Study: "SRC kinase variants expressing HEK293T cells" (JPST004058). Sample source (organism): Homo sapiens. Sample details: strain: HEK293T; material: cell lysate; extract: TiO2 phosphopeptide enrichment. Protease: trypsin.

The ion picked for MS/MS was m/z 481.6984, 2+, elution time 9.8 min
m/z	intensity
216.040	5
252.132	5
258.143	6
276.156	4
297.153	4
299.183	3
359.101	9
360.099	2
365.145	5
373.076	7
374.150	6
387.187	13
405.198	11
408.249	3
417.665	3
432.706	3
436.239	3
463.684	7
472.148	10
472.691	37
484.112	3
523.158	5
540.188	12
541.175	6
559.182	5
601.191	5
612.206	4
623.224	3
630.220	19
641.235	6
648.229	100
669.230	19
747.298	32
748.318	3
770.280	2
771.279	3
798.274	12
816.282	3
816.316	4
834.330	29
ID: QSVY(+79.97)EEK - 99%
Calculated mass: 961.3794 Da | Error: +3.0 ppm | Matched intensity: 82% | Observed mass: 961.382 Da | Order taken from the database: none
Peak identities: 276.156 y2+, 405.198 y3+, 648.229 y4+, 747.298 y5+, 374.150 y5++, 834.330 y6+, 417.665 y6++, 816.282 b6+, 258.143 y2-H2O+, 387.187 y3-H2O+, 630.220 y4-H2O+, 365.145 y5-H2O++, 816.316 y6-H2O+, 297.153 b3-H2O+, 540.188 b4-H2O+, 541.175 b4-NH3+, 669.230 b5-H2O+, 798.274 b6-H2O+, 432.706 p-H3PO4++, 472.691 p-H2O++, 472.148 VY(+79.97)E internal, 559.182 SVY(+79.97)E internal, 601.191 VY(+79.97)EE internal